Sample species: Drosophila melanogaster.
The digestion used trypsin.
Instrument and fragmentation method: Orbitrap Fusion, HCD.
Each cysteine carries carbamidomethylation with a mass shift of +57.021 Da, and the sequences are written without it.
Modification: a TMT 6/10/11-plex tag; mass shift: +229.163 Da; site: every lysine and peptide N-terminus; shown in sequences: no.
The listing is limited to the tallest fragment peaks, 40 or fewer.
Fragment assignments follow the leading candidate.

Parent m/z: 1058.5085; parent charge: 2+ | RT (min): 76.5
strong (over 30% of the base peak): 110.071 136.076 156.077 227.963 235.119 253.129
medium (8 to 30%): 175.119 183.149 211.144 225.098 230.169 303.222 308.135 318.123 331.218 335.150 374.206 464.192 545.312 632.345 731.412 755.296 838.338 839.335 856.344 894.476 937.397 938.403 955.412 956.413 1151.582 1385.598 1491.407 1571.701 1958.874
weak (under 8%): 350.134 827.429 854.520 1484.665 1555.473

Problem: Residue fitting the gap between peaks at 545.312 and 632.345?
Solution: The match is serine (S): gap 87.033, residue mass 87.032.

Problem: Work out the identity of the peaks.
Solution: y1 +R 175.12; y2 +C 335.15; y3 +E 464.19; y11 1385.60; y12 +V 1484.67; y13 +S 1571.70; b1 +T 331.22; b3 +VD 545.31; b4 +S 632.35; b5 +V 731.41; b6 +Y 894.48; b8 +QE 1151.58; y2-NH3 318.12; a1 303.22; Y immonium 136.08; tag ion 230.17

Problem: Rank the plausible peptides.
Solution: TVDSVYQEVSSIDECR (confident, 99%)

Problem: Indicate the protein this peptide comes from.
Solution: GH22837p (neo, Q9VAG2), residues 306 to 321.

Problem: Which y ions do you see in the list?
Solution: y1, y2, y3, y11, y12 and y13.